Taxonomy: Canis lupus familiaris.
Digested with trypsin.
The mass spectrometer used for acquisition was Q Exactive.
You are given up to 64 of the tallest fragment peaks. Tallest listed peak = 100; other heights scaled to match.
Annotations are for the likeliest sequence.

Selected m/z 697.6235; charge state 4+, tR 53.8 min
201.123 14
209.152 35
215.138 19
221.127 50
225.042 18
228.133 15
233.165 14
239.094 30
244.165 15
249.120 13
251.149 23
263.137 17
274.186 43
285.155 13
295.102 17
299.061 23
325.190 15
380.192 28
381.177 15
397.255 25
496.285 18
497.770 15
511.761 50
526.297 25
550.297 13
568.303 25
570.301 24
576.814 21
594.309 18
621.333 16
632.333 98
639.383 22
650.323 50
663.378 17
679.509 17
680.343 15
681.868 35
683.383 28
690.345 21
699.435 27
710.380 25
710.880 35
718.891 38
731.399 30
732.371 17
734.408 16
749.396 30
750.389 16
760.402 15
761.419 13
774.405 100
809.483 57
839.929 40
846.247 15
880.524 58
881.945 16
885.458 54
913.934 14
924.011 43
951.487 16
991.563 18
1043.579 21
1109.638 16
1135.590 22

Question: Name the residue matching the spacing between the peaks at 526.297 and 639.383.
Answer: With a residue mass of 113.084, leucine or isoleucine (L/I) matches the gap of 113.086.

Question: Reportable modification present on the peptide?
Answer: Modifications to report: none.

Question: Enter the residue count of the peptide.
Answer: Number of residues: 25.

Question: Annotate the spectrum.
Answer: 397.255 y3, 526.297 y4, 639.383 y5, 809.483 y7, 880.524 y8, 1109.638 y10, 683.383 b6, 885.458 b8, 511.761 b9++, 1135.590 b10, 568.303 b10++, 632.333 b11++, 681.868 b12++, 710.380 b13++, 774.405 b14++, 839.929 b15++, 991.563 y9-NH3, 496.285 y9-NH3++, 881.945 b16-NH3++, 228.133 internal-QV, 251.149 internal-HI, 285.155 internal-QVG, 380.192 internal-LEH, 710.880 b13++ isotope

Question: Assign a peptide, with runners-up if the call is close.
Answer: VRLQGEMAHIQVGQMTQAGLLEHLK
Estimated probability: 99%